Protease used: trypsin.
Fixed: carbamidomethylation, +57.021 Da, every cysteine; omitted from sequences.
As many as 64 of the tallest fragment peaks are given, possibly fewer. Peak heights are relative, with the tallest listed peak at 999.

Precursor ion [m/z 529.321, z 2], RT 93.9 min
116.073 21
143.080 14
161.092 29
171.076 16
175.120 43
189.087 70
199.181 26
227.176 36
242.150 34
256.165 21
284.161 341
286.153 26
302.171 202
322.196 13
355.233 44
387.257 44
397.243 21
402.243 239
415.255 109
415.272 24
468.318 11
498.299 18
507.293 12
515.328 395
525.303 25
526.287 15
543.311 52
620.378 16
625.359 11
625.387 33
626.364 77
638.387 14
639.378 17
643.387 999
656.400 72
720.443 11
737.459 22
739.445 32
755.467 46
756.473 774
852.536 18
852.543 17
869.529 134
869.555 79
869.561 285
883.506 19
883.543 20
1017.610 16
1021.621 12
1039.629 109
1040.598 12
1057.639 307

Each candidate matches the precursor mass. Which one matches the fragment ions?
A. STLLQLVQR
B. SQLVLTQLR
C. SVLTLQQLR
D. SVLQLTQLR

Best fit: A

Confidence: 99%
Fragment assignments: y1 at 175.12, y3 at 402.24, y4 at 515.33, y5 at 643.39, y5++ at 322.20, y6 at 756.47, y7 at 869.56, b2 at 189.09, b3 at 302.17, b4 at 415.26, b5 at 543.31, b6 at 656.40, b7 at 755.47, y2-NH3 at 286.15, y4-NH3 at 498.30, y5-NH3 at 626.36, y6-NH3 at 739.45, y7-NH3 at 852.54, b2-H2O at 171.08, b3-H2O at 284.16, b4-H2O at 397.24, b5-H2O at 525.30, b5-NH3 at 526.29, b6-H2O at 638.39, b6-NH3 at 639.38, b7-H2O at 737.46, a2 at 161.09, a4 at 387.26, parent at 1057.64, int(LL-CO) at 199.18, int(LL) at 227.18, int(LQ) at 242.15, int(LLQ) at 355.23, int(LLQL) at 468.32